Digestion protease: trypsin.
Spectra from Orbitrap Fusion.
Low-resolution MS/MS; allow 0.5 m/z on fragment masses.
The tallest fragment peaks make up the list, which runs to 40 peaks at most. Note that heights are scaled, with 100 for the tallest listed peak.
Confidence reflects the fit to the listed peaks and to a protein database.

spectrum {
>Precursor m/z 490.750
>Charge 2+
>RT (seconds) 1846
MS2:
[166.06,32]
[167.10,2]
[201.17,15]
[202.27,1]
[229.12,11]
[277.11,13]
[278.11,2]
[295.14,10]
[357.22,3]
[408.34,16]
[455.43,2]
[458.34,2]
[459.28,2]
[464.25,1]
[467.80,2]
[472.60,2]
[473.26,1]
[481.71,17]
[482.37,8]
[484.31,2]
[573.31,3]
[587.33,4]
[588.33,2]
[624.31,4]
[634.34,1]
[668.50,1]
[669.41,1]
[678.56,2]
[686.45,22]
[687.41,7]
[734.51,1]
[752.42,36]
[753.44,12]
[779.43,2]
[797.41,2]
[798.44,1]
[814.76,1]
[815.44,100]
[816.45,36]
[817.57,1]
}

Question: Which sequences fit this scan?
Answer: DIKDTLEF
Reliability: 0.99

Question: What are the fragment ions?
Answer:
815.44	b7
752.42	y6
816.45	b7 13C
166.06	y1
686.45	b6
481.71	precursor-H2O^2+
408.34	y3 or b7^2+
201.17	a2
277.11	y2-H2O
753.44	y6 13C
229.12	b2
295.14	y2
687.41	b6 13C
624.31	y5
573.31	b5
357.22	b3

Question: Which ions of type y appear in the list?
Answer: y1, y2, y5 and y6.

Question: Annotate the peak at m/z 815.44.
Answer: m/z 815.44 is identified as b7, representing the first 7 residues (DIKDTLE), charge 1+.

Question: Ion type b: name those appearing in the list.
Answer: b2, b3, b5, b6 and b7.

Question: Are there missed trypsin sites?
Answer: The enzyme failed to cut after K3, giving a count of 1.